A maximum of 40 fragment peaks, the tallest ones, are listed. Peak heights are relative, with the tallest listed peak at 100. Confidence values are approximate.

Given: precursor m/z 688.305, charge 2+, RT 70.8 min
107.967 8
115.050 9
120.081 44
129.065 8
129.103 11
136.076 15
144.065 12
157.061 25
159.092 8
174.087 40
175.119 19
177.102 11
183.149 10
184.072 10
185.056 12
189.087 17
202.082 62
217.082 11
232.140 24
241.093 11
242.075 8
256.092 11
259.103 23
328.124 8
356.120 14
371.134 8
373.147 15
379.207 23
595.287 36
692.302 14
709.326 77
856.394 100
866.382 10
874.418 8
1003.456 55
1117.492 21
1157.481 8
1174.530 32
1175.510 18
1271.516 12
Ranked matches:
* NSGNFFNSEFGR [very strong]
Modified residues: none
Chemical formula: C60H82N18O20
Explained intensity: 74%
Bond coverage: 9 of 11
Protein match: Peroxidase (LOC112280862, A0A2K1KNF6)
Location: 298-309
Precursor neutral mass: 1374.595 Da
Residues the ladder does not order: N1-S2, S8-E9
Peaks accounted for:
107.967 8 ?
115.050 9 ?
120.081 44 F immonium
129.065 8 ?
129.103 11 ?
136.076 15 ?
144.065 12 ?
157.061 25 ?
159.092 8 ?
174.087 40 a2
175.119 19 y1
177.102 11 ?
183.149 10 ?
184.072 10 b2-H2O
185.056 12 b2-NH3
189.087 17 internal-SE-CO
202.082 62 b2
217.082 11 internal-SE
232.140 24 y2
241.093 11 b3-H2O
242.075 8 b3-NH3
256.092 11 ?
259.103 23 b3
328.124 8 ?
356.120 14 b4-NH3
371.134 8 ?
373.147 15 b4
379.207 23 y3
595.287 36 y5
692.302 14 y6-NH3
709.326 77 y6
856.394 100 y7
866.382 10 ?
874.418 8 ?
1003.456 55 y8
1117.492 21 ?
1157.481 8 ?
1174.530 32 y10
1175.510 18 ?
1271.516 12 ?

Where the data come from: Organisms in this study: Physcomitrium patens and Arabidopsis thaliana. Protease used: trypsin. For these measurements the instrument was Q Exactive.